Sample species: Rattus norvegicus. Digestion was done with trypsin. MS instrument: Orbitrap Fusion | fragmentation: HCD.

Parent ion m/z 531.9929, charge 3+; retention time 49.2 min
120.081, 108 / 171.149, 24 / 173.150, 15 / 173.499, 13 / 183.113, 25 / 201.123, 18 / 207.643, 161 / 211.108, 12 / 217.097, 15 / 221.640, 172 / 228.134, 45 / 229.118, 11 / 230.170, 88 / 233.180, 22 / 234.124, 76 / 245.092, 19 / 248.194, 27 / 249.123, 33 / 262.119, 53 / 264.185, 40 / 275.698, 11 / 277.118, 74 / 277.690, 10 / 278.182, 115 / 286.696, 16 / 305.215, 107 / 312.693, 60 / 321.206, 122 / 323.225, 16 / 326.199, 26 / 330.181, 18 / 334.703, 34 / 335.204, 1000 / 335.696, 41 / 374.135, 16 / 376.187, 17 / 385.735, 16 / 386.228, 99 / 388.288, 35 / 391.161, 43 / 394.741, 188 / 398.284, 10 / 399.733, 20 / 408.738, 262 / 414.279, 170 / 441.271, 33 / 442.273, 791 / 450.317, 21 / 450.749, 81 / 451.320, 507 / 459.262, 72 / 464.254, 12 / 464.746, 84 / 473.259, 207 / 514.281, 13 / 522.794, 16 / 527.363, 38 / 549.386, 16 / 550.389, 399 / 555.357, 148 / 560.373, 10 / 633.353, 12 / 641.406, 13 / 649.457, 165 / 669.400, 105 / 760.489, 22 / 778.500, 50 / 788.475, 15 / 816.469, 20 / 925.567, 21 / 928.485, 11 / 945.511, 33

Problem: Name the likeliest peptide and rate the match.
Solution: [+304.2071]-HINFEVVK[+304.2071] (firm)

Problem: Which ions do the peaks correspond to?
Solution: 120.08 imm(F); 201.12 internal-EV-CO; 211.11 internal-EV-H2O; 221.64 b1²⁺; 228.13 internal-IN; 229.12 internal-EV; 234.12 internal-NF-CO; 249.12 internal-FE-CO; 262.12 internal-NF; 275.70 y2²⁺; 277.12 internal-FE; 278.18 b2²⁺; 305.22 whole tag; 326.20 b3-H2O²⁺; 335.20 b3²⁺; 376.19 internal-FEV; 391.16 internal-NFE; 399.73 b4-H2O²⁺; 408.74 b4²⁺; 414.28 a1; 442.27 b1; 451.32 y1; 464.25 b5-H2O²⁺; 464.75 b5-NH3²⁺; 473.26 b5²⁺; 514.28 b6-NH3²⁺; 522.79 b6²⁺; 527.36 a2; 550.39 y2; 555.36 b2; 641.41 a3; 649.46 y3; 669.40 b3; 760.49 y4-H2O; 778.50 y4; 788.48 a4; 816.47 b4; 925.57 y5; 928.49 b5-NH3; 945.51 b5

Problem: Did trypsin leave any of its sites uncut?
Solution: No missed cleavages.

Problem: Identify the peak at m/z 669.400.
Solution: m/z 669.400 is due to b3, that is, the first 3 residues (HIN), charge 1+.